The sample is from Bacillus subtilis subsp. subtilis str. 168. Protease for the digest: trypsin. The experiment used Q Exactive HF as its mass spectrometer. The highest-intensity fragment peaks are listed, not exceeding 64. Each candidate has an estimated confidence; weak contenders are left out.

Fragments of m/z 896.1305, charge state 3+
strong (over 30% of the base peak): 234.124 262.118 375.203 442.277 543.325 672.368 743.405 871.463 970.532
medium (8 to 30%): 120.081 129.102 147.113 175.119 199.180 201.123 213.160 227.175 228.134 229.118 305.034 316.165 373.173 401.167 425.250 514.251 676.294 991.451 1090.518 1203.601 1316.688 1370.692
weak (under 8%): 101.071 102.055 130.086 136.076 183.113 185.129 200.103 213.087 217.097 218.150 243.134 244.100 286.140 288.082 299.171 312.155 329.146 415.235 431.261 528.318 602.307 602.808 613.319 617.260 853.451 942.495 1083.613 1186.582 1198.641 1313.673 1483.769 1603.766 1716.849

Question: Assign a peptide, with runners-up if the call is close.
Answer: NFIGDEPFAVLLGDDIVQAETPGLR
Confidence in the match: 0.99

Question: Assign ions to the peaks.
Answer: 101.07 -> immonium Q, 102.06 -> immonium E, 120.08 -> immonium F, 175.12 -> y1, 199.18 -> internal-LL-28, 200.10 -> internal-QA, 201.12 -> internal-DI-28, 213.16 -> internal-VL, 227.18 -> internal-LL, 228.13 -> internal-VQ, 229.12 -> internal-DI, 234.12 -> a2, 262.12 -> b2, 286.14 -> internal-IGD, 288.08 -> internal-GDD, 299.17 -> internal-VQA, 316.17 -> internal-PFA, 329.15 -> internal-QAE, 375.20 -> b3, 401.17 -> internal-LGDD, 415.24 -> internal-PFAV, 425.25 -> y4-17, 442.28 -> y4, 528.32 -> internal-PFAVL, 543.33 -> y5, 672.37 -> y6, 676.29 -> b6, 743.41 -> y7, 853.45 -> y8-18, 871.46 -> y8, 970.53 -> y9, 991.45 -> b9, 1083.61 -> y10, 1090.52 -> b10, 1186.58 -> b11-17, 1198.64 -> y11, 1203.60 -> b11, 1313.67 -> y12, 1316.69 -> b12, 1370.69 -> y13, 1483.77 -> y14, 1603.77 -> b15, 1716.85 -> b16

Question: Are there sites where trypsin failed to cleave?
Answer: No.

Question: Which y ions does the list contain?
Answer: y1, y4, y5, y6, y7, y8, y9, y10, y11, y12, y13 and y14.

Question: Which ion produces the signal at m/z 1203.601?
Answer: The signal at m/z 1203.601 corresponds to b11, namely the first 11 residues (NFIGDEPFAVL), charge 1+.

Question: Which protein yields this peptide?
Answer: UTP--glucose-1-phosphate uridylyltransferase (gtaB, Q05852), residues 119 to 143.